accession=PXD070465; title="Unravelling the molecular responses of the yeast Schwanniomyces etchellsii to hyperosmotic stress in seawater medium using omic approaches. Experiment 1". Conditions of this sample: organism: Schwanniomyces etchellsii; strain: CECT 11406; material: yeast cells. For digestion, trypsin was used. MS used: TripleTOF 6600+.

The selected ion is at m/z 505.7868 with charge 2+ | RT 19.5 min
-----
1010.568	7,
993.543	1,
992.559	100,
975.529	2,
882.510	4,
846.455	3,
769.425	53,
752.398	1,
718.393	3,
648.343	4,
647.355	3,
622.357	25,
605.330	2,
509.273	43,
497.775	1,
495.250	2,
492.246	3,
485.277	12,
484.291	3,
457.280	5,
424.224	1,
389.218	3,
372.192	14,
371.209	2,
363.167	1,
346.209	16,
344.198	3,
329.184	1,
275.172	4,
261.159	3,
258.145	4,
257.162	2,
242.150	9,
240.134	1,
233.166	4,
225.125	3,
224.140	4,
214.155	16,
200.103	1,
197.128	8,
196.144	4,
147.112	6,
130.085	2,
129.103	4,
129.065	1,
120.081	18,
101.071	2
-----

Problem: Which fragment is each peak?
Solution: 101.071 a1, 120.081 immonium F, 129.103 y1-H2O, 130.085 y1-NH3, 147.112 y1, 200.103 internal-AQ, 214.155 a2, 224.140 b2-H2O, 225.125 b2-NH3, 233.166 internal-LF-CO, 242.150 b2, 257.162 y2-H2O, 258.145 y2-NH3, 261.159 internal-LF, 275.172 y2, 329.184 y3-NH3, 346.209 y3, 363.167 internal-YAQ, 371.209 b3-H2O, 372.192 b3-NH3, 389.218 b3, 424.224 internal-FLY, 484.291 b4-H2O, 485.277 b4-NH3, 492.246 y4-NH3, 509.273 y4, 605.330 y5-NH3, 622.357 y5, 647.355 b5-H2O, 648.343 b5-NH3, 718.393 b6-H2O, 752.398 y6-NH3, 769.425 y6, 846.455 b7-H2O, 882.510 y7, 1010.568 precursor

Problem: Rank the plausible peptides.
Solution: QLFLYAQK, 0.99

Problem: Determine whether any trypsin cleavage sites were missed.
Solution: Count: 0.

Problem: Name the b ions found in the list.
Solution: b2 and b3.

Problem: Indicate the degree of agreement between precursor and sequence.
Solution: m/z calculated: 505.7871. Resulting error: -0.6 ppm.

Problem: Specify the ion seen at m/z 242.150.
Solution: m/z 242.150 is assigned as b2, that is, the first 2 residues (QL), charge 1+.